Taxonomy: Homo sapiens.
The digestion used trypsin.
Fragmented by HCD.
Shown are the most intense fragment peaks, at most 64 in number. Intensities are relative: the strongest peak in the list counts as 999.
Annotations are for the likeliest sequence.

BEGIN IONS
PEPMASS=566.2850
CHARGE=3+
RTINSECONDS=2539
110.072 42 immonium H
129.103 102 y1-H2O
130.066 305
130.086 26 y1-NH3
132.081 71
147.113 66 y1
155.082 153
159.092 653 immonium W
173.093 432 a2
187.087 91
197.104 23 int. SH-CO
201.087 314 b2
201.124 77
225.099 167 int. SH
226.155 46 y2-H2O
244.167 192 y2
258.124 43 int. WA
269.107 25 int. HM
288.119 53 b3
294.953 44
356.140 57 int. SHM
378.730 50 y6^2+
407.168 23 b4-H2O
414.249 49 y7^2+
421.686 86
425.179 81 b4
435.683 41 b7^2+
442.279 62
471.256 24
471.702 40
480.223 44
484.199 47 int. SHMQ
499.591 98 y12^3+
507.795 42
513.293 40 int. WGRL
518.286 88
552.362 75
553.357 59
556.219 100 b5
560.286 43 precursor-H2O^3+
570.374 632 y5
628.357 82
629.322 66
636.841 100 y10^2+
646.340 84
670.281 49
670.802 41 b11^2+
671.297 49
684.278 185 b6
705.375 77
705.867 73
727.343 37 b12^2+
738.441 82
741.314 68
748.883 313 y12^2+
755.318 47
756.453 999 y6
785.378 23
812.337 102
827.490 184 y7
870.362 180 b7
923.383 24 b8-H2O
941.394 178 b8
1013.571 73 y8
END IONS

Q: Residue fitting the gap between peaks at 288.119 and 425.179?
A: The difference is 137.060, which corresponds to histidine (H), residue mass 137.059.

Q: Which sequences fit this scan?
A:
* AESHMQWAWGRLPK | 0.99